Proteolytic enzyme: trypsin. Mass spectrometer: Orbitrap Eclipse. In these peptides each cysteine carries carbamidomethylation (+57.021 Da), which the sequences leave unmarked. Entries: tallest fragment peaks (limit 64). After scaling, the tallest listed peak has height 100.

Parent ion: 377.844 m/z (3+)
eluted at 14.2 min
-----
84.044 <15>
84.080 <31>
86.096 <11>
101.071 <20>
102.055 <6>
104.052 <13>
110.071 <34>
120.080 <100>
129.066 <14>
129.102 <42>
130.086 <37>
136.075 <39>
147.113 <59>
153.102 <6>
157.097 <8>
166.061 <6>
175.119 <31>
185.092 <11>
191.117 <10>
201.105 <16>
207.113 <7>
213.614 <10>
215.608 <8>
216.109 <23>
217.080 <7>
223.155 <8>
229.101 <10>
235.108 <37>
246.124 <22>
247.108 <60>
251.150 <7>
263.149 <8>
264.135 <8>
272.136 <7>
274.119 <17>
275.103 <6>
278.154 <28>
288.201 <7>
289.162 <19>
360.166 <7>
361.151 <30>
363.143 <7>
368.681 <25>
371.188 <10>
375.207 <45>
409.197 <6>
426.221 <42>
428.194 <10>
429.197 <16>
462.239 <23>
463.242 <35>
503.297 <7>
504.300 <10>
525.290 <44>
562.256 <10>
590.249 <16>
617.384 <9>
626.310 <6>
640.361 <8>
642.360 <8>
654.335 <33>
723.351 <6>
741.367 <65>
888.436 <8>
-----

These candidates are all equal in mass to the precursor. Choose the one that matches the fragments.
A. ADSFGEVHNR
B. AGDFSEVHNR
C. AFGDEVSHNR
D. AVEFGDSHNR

B
The counts of b and y ions that match are 7 for A, 11 for B, 6 for C and 4 for D.

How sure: 99%
Assignments: 84.044 immonium E-H2O, 101.071 a2, 102.055 immonium E, 110.071 immonium H, 120.080 immonium F, 129.066 b2, 175.119 y1, 213.614 y3²⁺, 263.149 y4²⁺, 272.136 y2-NH3, 289.162 y2, 371.188 y6²⁺, 409.197 y3-NH3, 426.221 y3, 525.290 y4, 654.335 y5, 723.351 y6-H2O, 741.367 y6, 888.436 y7